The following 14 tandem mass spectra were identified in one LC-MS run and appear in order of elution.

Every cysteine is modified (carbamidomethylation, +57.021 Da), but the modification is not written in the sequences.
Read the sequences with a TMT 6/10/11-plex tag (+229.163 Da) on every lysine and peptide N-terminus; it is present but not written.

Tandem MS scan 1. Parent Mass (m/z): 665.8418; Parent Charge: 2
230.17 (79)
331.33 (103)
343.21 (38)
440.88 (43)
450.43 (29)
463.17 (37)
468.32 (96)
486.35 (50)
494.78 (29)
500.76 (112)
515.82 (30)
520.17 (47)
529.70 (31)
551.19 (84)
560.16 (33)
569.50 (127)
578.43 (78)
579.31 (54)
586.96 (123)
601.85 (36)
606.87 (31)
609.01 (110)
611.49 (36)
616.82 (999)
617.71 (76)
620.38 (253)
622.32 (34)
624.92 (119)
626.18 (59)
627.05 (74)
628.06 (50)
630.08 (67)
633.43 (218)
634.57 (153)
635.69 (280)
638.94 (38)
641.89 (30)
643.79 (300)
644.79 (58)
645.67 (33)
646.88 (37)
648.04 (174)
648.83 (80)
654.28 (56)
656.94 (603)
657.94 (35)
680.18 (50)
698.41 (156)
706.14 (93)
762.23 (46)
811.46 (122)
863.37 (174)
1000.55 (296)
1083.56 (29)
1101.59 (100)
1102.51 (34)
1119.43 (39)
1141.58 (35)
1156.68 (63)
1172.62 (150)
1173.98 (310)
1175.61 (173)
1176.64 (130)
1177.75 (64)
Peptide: THTELCQGR
Posterior probability: 99%
Other contenders: nothing close
Modifications: only the fixed ones | Explained intensity: 31% | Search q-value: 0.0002 | From protein: Dedicator of cytokinesis protein 7 (PAPYR_8543, A0ABQ8UAH6) | Protein's organism: Paratrimastix pyriformis | Measured neutral mass: 1329.669 Da
Ion assignments: 331.33 = b1, 343.21 = y3-NH3, 450.43 = b2-H2O, 468.32 = b2, 500.76 = y8^2, 520.17 = y4, 551.19 = b3-H2O, 569.50 = b3, 633.43 = y5, 656.94 = parent-H2O^2, 698.41 = b4, 811.46 = b5, 863.37 = y7, 1000.55 = y8, 1156.68 = b8

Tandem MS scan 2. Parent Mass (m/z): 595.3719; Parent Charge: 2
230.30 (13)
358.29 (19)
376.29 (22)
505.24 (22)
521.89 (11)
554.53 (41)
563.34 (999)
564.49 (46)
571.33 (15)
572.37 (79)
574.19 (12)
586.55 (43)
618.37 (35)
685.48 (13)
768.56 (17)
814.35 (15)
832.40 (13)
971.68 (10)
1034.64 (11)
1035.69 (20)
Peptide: FGAIRQIR
Posterior probability: 90%
Other contenders: nothing close
Modifications: only the fixed ones | Explained intensity: 15% | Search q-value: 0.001 | From protein: Splicing factor 3B subunit 6 (PAPYR_1907, A0ABQ8UTM9) | Protein's organism: Paratrimastix pyriformis | Measured neutral mass: 1188.729 Da
Ion assignments: 505.24 = b3, 554.53 = y4-H2O, 572.37 = y4, 586.55 = parent-H2O^2, 618.37 = b4

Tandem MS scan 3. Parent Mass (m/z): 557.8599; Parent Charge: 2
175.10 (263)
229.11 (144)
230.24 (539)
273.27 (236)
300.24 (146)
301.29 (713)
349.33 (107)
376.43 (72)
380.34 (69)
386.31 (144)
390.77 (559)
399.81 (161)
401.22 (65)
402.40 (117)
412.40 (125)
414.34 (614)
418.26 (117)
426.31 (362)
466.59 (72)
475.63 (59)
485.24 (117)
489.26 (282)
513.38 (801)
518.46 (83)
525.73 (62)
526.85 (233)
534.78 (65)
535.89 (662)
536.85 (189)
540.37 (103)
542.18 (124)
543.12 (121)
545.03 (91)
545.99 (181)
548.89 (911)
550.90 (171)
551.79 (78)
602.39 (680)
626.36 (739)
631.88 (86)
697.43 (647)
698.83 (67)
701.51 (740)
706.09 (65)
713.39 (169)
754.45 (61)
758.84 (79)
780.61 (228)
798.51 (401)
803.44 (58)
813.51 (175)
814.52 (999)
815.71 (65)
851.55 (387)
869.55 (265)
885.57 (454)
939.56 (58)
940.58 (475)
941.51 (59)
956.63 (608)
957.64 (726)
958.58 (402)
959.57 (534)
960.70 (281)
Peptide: ALVLATAAR
Posterior probability: 99%
Other contenders: nothing close
Modifications: only the fixed ones | Explained intensity: 54% | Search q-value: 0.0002 | From protein: Anaphase-promoting complex subunit 1 (PAPYR_4389, A0ABQ8UK94) | Protein's organism: Paratrimastix pyriformis | Measured neutral mass: 1113.705 Da
Ion assignments: 175.10 = y1, 229.11 = y2-NH3, 273.27 = a1, 300.24 = y3-NH3, 301.29 = b1, 386.31 = a2, 401.22 = y4-NH3, 414.34 = b2, 418.26 = y4, 485.24 = a3, 489.26 = y5, 513.38 = b3, 548.89 = parent-H2O^2, 602.39 = y6, 626.36 = b4, 697.43 = b5, 701.51 = y7, 798.51 = b6, 814.52 = y8, 815.71 = y8 iso1, 851.55 = b7-H2O, 869.55 = b7, 940.58 = b8, 941.51 = b8 iso1

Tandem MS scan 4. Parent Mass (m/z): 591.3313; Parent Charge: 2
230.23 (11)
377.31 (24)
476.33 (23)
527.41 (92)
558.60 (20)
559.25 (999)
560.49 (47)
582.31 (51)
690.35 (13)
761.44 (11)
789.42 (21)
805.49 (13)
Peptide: FVDVVM(ox)AR
Posterior probability: 90%
Other contenders: nothing close
Modifications: oxidation on M6 | Explained intensity: 11% | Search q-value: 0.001 | From protein: ornithine carbamoyltransferase (PAPYR_1385, A0ABQ8UXT3) | Protein's organism: Paratrimastix pyriformis | Measured neutral mass: 1180.648 Da
Ion assignments: 377.31 = b1, 476.33 = b2, 582.31 = parent-H2O^2, 690.35 = b4, 789.42 = b5, 805.49 = y7

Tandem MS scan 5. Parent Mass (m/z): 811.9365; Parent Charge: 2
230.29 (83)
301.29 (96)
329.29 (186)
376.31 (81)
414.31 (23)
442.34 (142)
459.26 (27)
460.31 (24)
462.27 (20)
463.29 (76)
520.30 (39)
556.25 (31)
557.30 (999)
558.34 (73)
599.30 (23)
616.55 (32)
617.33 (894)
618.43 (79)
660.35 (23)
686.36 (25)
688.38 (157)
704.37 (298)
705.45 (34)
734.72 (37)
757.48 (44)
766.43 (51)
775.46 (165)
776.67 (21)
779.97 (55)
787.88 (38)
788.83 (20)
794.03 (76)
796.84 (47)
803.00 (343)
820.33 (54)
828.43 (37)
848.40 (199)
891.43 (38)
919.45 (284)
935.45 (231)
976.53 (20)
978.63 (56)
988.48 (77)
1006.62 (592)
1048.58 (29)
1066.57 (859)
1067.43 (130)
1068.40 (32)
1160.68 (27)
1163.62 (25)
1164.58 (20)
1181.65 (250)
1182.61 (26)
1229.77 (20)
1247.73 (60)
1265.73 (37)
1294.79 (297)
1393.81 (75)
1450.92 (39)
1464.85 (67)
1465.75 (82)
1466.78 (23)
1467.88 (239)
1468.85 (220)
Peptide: VLDMCASPGSK
Posterior probability: 99%
Other contenders: nothing close
Modifications: only the fixed ones | Explained intensity: 82% | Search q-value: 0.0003 | From protein: protein-tyrosine-phosphatase (PAPYR_3246, A0ABQ8UN49) | Protein's organism: Paratrimastix pyriformis | Measured neutral mass: 1621.858 Da
Ion assignments: 301.29 = a1, 329.29 = b1, 376.31 = y1, 414.31 = a2, 442.34 = b2, 459.26 = y7-H2O^2, 463.29 = y2, 520.30 = y3, 557.30 = b3, 558.34 = b3 iso1, 599.30 = y4-H2O, 617.33 = y4, 618.43 = y4 iso1, 660.35 = a4, 686.36 = y5-H2O, 688.38 = b4, 704.37 = y5, 705.45 = y5 iso1, 757.48 = y6-H2O, 775.46 = y6, 803.00 = parent-H2O^2, 848.40 = b5, 891.43 = a6, 919.45 = b6, 935.45 = y7, 988.48 = b7-H2O, 1006.62 = b7, 1048.58 = y8-H2O, 1066.57 = y8, 1067.43 = y8 iso1, 1160.68 = b9, 1163.62 = y9-H2O, 1181.65 = y9, 1182.61 = y9 iso1, 1247.73 = b10, 1294.79 = y10

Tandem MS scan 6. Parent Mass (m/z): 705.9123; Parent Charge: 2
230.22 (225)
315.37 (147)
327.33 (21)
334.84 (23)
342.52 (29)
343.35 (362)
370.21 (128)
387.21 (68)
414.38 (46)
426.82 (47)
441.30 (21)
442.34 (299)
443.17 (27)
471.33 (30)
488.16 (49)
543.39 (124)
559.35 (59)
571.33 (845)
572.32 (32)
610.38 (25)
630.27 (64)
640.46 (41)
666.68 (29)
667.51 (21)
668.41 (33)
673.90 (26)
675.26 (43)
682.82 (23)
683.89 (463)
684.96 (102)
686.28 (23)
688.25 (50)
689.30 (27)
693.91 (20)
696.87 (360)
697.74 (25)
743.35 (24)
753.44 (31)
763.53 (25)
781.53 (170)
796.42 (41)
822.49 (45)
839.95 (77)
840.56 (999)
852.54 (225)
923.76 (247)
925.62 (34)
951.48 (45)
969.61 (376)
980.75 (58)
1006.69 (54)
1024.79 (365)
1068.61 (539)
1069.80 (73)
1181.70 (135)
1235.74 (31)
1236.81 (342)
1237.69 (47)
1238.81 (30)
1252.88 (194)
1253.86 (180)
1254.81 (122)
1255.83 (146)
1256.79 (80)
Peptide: LVEPLAATPDR
Posterior probability: 99%
Other contenders: nothing close
Modifications: only the fixed ones | Explained intensity: 72% | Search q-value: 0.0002 | From protein: Nuclear pore complex protein (PAPYR_2969, A0ABQ8UNH9) | Protein's organism: Paratrimastix pyriformis | Measured neutral mass: 1409.810 Da
Ion assignments: 315.37 = a1, 343.35 = b1, 370.21 = y3-NH3, 387.21 = y3, 414.38 = a2, 442.34 = b2, 443.17 = b2 iso1, 471.33 = y4-NH3, 488.16 = y4, 543.39 = a3, 559.35 = y5, 571.33 = b3, 572.32 = b3 iso1, 630.27 = y6, 640.46 = a4, 668.41 = b4, 696.87 = parent-H2O^2, 743.35 = y7, 763.53 = b5-H2O, 781.53 = b5, 822.49 = y8-H2O, 840.56 = y8, 852.54 = b6, 923.76 = b7, 951.48 = y9-H2O, 969.61 = y9, 1006.69 = b8-H2O, 1024.79 = b8, 1068.61 = y10, 1069.80 = y10 iso1, 1236.81 = b10, 1237.69 = b10 iso1

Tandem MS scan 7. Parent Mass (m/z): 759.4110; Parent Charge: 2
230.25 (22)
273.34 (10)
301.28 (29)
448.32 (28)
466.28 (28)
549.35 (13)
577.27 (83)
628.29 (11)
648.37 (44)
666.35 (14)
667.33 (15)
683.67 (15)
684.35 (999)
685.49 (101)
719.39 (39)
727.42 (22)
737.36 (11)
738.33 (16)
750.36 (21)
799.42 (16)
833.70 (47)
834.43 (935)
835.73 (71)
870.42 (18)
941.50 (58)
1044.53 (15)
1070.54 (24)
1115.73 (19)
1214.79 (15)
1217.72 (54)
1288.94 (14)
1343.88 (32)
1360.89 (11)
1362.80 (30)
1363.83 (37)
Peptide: AFEAADPLAVER
Posterior probability: 99%
Other contenders: nothing close
Modifications: only the fixed ones | Explained intensity: 85% | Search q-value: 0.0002 | From protein: Nucleolar protein 10 (PAPYR_9278, A0ABQ8UDI8) | Protein's organism: Paratrimastix pyriformis | Measured neutral mass: 1516.807 Da
Ion assignments: 301.28 = b1, 448.32 = b2, 549.35 = a3, 577.27 = b3, 648.37 = b4, 684.35 = y6, 685.49 = y6 iso1, 719.39 = b5, 750.36 = parent-H2O^2, 834.43 = b6, 941.50 = y9, 1044.53 = b8, 1070.54 = y10, 1217.72 = y11, 1343.88 = b11

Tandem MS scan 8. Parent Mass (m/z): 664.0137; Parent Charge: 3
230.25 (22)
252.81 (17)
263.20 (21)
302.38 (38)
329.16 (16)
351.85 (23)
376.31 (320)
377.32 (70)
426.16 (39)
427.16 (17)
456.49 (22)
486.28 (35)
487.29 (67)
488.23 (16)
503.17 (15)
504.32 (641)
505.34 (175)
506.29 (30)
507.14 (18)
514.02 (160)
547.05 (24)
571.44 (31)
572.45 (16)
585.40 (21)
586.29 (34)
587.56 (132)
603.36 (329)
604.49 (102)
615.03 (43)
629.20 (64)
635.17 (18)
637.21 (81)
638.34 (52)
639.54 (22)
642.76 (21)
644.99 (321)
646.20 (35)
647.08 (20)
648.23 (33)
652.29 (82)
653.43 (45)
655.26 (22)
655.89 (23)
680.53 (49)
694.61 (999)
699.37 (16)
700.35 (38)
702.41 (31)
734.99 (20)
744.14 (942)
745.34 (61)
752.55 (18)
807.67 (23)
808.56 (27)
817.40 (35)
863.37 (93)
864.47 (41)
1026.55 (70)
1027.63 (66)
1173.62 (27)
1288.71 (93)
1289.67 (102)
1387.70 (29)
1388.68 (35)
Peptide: EDYPEYFDVVQK
Posterior probability: 99%
Other contenders: nothing close
Modifications: only the fixed ones | Explained intensity: 80% | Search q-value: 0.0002 | From protein: Thymus-specific serine protease (PAPYR_9586, A0ABQ8U7Y3) | Protein's organism: Paratrimastix pyriformis | Measured neutral mass: 1989.019 Da
Ion assignments: 302.38 = y3^2, 351.85 = y4^2, 376.31 = y1, 377.32 = y1 iso1, 486.28 = y2-H2O, 487.29 = y2-NH3, 488.23 = y2-NH3 iso1, 504.32 = y2, 505.34 = y2 iso1, 514.02 = b6^2, 585.40 = y3-H2O, 586.29 = y3-NH3, 587.56 = b7^2, 603.36 = y3, 604.49 = y3 iso1, 637.21 = b3, 644.99 = b8^2, 694.61 = b9^2, 702.41 = y4, 734.99 = b10-H2O^2, 744.14 = b10^2, 817.40 = y5, 863.37 = b5, 864.47 = b5 iso1, 1026.55 = b6, 1173.62 = b7, 1288.71 = b8, 1387.70 = b9

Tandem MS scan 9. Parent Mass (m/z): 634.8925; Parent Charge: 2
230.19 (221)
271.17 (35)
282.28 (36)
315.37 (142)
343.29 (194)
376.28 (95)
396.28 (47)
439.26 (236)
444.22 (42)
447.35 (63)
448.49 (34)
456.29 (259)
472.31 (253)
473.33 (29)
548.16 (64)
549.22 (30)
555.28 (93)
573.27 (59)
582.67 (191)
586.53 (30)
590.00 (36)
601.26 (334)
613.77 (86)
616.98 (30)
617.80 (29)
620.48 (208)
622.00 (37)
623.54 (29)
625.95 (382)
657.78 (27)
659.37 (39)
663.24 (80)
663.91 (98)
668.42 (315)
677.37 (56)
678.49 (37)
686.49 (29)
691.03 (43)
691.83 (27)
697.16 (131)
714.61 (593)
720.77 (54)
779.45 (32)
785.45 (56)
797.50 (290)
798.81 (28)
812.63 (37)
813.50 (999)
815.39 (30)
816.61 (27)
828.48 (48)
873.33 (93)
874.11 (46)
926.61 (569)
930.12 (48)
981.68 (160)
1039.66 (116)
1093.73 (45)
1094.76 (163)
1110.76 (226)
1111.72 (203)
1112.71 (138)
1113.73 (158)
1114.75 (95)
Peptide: IEELVPALR
Posterior probability: 99%
Other contenders: nothing close
Modifications: only the fixed ones | Explained intensity: 62% | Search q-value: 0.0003 | From protein: Nuclear pore complex protein (PAPYR_2969, A0ABQ8UNH9) | Protein's organism: Paratrimastix pyriformis | Measured neutral mass: 1267.770 Da
Ion assignments: 271.17 = y2-NH3, 315.37 = a1, 343.29 = b1, 439.26 = y4-NH3, 444.22 = a2, 456.29 = y4, 472.31 = b2, 473.33 = b2 iso1, 555.28 = y5, 573.27 = a3, 601.26 = b3, 625.95 = parent-H2O^2, 668.42 = y6, 686.49 = a4, 714.61 = b4, 779.45 = y7-H2O, 797.50 = y7, 813.50 = b5, 926.61 = y8, 981.68 = b7, 1094.76 = b8

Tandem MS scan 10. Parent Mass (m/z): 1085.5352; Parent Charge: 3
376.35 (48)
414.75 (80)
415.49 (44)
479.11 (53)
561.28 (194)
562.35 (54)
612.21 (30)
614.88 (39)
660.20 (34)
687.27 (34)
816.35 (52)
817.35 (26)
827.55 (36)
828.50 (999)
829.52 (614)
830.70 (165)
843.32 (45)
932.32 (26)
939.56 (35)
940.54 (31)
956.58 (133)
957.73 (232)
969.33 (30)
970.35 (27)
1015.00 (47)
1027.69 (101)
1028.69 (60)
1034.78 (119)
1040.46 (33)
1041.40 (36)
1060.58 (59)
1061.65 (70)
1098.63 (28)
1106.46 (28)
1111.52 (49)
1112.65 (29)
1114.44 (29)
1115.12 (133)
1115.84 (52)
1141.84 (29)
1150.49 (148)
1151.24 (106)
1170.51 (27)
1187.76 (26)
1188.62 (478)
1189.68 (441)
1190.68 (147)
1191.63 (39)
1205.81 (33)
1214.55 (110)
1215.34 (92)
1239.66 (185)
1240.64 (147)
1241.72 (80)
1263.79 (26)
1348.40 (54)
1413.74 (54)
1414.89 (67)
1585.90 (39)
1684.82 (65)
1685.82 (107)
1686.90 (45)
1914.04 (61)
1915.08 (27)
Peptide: FFYEDEQPQGDVDLDEAAQPAVGQK
Posterior probability: 99%
Other contenders: nothing close
Modifications: only the fixed ones | Explained intensity: 57% | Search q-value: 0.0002 | From protein: Nucleolar complex protein 4 (PAPYR_1605, A0ABQ8URZ4) | Protein's organism: Paratrimastix pyriformis | Measured neutral mass: 3253.584 Da
Ion assignments: 376.35 = y1, 414.75 = y6^2, 561.28 = y3, 562.35 = y3 iso1, 687.27 = b3, 816.35 = b4, 817.35 = b4 iso1, 828.50 = y6, 829.52 = y6 iso1, 939.56 = y7-NH3, 956.58 = y7, 1027.69 = y8, 1028.69 = y8 iso1, 1060.58 = b6, 1098.63 = y9, 1114.44 = b17^2, 1150.49 = b18^2, 1170.51 = b7-H2O, 1188.62 = b7, 1189.68 = b7 iso1, 1413.74 = b9, 1684.82 = b12

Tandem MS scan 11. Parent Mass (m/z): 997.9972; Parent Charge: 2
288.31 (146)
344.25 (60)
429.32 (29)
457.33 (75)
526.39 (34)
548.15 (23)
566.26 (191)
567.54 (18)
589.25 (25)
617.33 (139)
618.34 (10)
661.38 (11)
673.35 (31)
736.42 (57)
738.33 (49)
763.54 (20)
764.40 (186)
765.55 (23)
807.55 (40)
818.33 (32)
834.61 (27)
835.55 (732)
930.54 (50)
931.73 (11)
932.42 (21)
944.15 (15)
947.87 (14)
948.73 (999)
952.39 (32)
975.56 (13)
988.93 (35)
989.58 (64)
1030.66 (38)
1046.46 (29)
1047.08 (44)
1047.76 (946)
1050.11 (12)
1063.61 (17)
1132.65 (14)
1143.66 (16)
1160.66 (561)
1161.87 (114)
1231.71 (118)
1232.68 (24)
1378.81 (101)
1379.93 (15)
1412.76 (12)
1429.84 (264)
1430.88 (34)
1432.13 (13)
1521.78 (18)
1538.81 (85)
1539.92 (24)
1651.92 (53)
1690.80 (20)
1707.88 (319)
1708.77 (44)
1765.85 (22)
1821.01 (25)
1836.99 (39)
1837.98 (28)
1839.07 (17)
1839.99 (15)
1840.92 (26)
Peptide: NLCFAPDLPGDYDLR
Posterior probability: 99%
Other contenders: nothing close
Modifications: only the fixed ones | Explained intensity: 88% | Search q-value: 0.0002 | From protein: Membrane-associated protein (PAPYR_1043, A0ABQ8UVC9) | Protein's organism: Paratrimastix pyriformis | Measured neutral mass: 1993.980 Da
Ion assignments: 288.31 = y2, 344.25 = b1, 429.32 = a2, 457.33 = b2, 566.26 = y4, 589.25 = a3, 617.33 = b3, 618.34 = b3 iso1, 736.42 = a4, 738.33 = y6, 764.40 = b4, 765.55 = b4 iso1, 807.55 = a5, 835.55 = y7 or b5, 930.54 = y8-H2O, 931.73 = y8-H2O iso1, 932.42 = b6, 948.73 = y8, 1030.66 = b7-NH3, 1046.46 = y9-NH3, 1047.76 = b7, 1160.66 = y10, 1231.71 = y11, 1232.68 = y11 iso1, 1378.81 = y12, 1379.93 = y12 iso1, 1412.76 = b11-NH3, 1429.84 = b11, 1430.88 = b11 iso1, 1538.81 = y13, 1539.92 = y13 iso1, 1651.92 = y14, 1690.80 = b13-NH3, 1707.88 = b13, 1708.77 = b13 iso1, 1821.01 = b14

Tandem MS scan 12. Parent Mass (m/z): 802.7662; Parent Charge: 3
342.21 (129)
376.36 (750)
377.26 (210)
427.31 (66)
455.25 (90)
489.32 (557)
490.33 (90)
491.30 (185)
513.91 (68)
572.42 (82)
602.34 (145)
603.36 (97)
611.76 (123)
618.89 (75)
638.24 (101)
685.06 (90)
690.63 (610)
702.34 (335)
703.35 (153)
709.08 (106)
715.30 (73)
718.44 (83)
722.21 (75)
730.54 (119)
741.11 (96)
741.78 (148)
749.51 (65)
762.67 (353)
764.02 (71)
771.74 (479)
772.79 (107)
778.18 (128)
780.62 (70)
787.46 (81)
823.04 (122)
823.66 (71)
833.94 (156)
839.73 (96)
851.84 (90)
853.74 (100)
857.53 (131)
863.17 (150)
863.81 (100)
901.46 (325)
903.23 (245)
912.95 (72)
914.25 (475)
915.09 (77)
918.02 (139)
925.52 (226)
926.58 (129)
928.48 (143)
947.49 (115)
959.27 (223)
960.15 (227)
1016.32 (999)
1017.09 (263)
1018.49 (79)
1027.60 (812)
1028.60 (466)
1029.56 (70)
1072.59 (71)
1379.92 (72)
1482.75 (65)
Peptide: VNGMAPEVPEDIYCLIK
Posterior probability: 99%
Other contenders: nothing close
Modifications: only the fixed ones | Explained intensity: 54% | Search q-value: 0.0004 | From protein: 40S ribosomal protein S13 (PAPYR_401, A0ABQ8V238) | Protein's organism: Paratrimastix pyriformis | Measured neutral mass: 2405.277 Da
Ion assignments: 376.36 = y1, 377.26 = y1 iso1, 489.32 = y2, 490.33 = y2 iso1, 602.34 = y3, 685.06 = b11^2, 690.63 = y9^2, 702.34 = b5, 703.35 = b5 iso1, 741.78 = b12^2, 762.67 = y4, 823.04 = b13^2, 903.23 = b14^2, 925.52 = y5, 926.58 = y5 iso1, 928.48 = b7, 1016.32 = b16^2, 1027.60 = b8, 1028.60 = b8 iso1, 1379.92 = y9

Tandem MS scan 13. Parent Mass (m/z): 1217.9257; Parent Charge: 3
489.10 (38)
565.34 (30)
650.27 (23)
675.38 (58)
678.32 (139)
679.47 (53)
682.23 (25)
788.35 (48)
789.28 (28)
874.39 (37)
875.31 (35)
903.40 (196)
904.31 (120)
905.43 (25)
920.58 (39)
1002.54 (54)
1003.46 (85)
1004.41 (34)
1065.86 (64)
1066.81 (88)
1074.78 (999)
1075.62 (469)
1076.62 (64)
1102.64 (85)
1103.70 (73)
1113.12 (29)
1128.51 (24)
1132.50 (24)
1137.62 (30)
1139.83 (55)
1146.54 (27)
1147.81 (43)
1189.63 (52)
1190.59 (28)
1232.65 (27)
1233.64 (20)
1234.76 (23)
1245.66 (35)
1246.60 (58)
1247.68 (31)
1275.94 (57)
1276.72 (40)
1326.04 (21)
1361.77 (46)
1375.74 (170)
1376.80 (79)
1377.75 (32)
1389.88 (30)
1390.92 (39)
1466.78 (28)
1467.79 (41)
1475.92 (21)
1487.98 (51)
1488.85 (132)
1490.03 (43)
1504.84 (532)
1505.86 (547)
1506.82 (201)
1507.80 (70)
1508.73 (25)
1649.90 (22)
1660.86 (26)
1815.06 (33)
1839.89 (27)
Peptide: YDGIPVEVSGEEPPDPFQSFTEVDLGESLNR
Posterior probability: 99%
Other contenders: nothing close
Modifications: only the fixed ones | Explained intensity: 64% | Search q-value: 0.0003 | From protein: RNA helicase (PAPYR_5201, A0ABQ8UI66) | Protein's organism: Paratrimastix pyriformis | Measured neutral mass: 3650.755 Da
Ion assignments: 565.34 = b3, 675.38 = y6, 678.32 = b4, 679.47 = b4 iso1, 788.35 = y7, 789.28 = y7 iso1, 874.39 = b6, 903.40 = y8, 904.31 = y8 iso1, 1002.54 = y9, 1003.46 = b7, 1004.41 = b7 iso1, 1074.78 = y19^2, 1102.64 = b8, 1103.70 = b8 iso1, 1189.63 = b9, 1190.59 = b9 iso1, 1232.65 = y11, 1233.64 = y11 iso1, 1246.60 = b10, 1247.68 = b10 iso1, 1361.77 = y12-H2O, 1375.74 = b11, 1376.80 = b11 iso1, 1389.88 = y25^2, 1466.78 = y13, 1504.84 = b12, 1505.86 = b12 iso1

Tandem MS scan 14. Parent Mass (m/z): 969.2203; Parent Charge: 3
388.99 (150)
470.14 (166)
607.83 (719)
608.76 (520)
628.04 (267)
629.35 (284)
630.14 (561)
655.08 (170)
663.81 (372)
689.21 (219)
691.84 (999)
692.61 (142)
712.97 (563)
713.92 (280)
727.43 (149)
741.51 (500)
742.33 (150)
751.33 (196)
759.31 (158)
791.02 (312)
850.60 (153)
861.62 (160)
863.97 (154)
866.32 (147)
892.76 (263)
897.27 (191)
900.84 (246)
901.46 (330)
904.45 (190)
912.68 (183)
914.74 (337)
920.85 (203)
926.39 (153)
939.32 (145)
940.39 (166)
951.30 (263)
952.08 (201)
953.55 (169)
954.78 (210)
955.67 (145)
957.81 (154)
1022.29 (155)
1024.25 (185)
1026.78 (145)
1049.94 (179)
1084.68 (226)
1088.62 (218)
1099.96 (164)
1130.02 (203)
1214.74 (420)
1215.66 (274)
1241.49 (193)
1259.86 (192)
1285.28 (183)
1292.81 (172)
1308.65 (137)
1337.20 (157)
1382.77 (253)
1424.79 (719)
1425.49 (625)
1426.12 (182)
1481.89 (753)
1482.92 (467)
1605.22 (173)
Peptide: VVTVVDPSWLGVPIPPISMQTATIR
Posterior probability: 90%
Other contenders: nothing close
Modifications: only the fixed ones | Explained intensity: 39% | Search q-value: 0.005 | From protein: Pre-mRNA-splicing factor ATP-dependent RNA helicase prp16 (PAPYR_6608, A0ABQ8UET9) | Protein's organism: Paratrimastix pyriformis | Measured neutral mass: 2904.639 Da
Ion assignments: 388.99 = y3, 607.83 = y11^2, 689.21 = y6, 691.84 = b11^2, 712.97 = y13^2, 727.43 = b5, 741.51 = b12^2, 791.02 = y15^2, 940.39 = y17^2, 1026.78 = b8, 1214.74 = y11, 1215.66 = y11 iso1, 1382.77 = b11, 1424.79 = y13, 1481.89 = b12, 1482.92 = b12 iso1

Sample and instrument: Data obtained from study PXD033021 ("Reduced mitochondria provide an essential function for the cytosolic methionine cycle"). The material is from Paratrimastix pyriformis. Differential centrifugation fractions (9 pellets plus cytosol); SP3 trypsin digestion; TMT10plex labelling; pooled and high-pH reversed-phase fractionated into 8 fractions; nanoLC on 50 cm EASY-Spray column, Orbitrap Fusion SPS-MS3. The protease here was trypsin. Note that the data were acquired on Orbitrap Fusion with CID fragmentation. Fragment masses are of low resolution, good to about 0.5 m/z.